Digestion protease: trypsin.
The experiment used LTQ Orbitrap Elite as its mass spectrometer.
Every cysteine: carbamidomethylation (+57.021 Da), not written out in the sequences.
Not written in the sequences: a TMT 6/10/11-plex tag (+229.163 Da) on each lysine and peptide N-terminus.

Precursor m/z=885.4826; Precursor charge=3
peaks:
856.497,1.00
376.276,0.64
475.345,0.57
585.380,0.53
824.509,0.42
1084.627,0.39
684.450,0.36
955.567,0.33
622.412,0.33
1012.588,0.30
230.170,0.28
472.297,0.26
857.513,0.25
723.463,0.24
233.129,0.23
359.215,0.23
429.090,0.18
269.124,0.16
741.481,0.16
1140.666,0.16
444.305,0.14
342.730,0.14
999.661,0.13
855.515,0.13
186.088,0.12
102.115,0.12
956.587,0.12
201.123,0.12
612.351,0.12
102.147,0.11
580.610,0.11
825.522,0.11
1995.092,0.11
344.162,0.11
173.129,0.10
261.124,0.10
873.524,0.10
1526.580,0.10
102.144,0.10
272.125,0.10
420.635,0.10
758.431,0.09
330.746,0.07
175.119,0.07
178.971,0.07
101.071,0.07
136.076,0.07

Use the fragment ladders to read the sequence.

The precursor m/z of 885.4826 at charge 3+ translates to a neutral mass of 2653.426 Da.

y ions read from the C-terminal end; the starting point is water plus a proton (19.018):
y1 376.276: +357.258 = K(+229.16)
y2 475.345: +99.069 = V
y3 622.412: +147.067 = F
y4 723.463: +101.051 = T
y5 824.509: +101.046 = T
y7 1084.627: +260.118 = a gap, perhaps L/I + M(+15.99), or P + Y
The whole peptide (MH+) lies 1569.81 above the last y ion, matching an unread stretch

From a start of one proton (1.007), the b ions read from the N-terminal end:
b1 359.215: +358.208 = E with the terminal +229.16
b2 472.297: +113.082 = L/I
b3 585.380: +113.083 = L/I
b4 684.450: +99.070 = V
b5 741.481: +57.031 = G
b6 856.497: +115.016 = D
b7 955.567: +99.070 = V
b8 1012.588: +57.021 = G

Given the precursor mass, the b ion at 1012.588 and the y ion at 1084.627 break bonds that are 558.23 apart: an unread stretch

Combined: ELLVGDVG[558.23][260.118]TTFVK. These steps give only the mass of each gap. L is written for L/I.

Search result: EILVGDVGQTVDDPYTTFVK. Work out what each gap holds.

558.23 = QTVDD (calculated 558.229)
260.118 = PY (calculated 260.116)
Whole peptide: calculated 2653.426 Da, measured 2653.426.

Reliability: almost certain, 99%
Peak labels: immonium Q at 101.071; immonium Y at 136.076; int(TV-CO) at 173.129; int(GQ) at 186.088; int(TV) at 201.123; tag ion at 230.170; int(PY-CO) at 233.129; int(PY) at 261.124; int(VGD) at 272.125; b1 at 359.215; y1 at 376.276; a2 at 444.305; b2 at 472.297; y2 at 475.345; b3 at 585.380; y3 at 622.412; b4 at 684.450; y4 at 723.463; b5 at 741.481; y5 at 824.509; b6 at 856.497; b7 at 955.567; b8 at 1012.588; y7 at 1084.627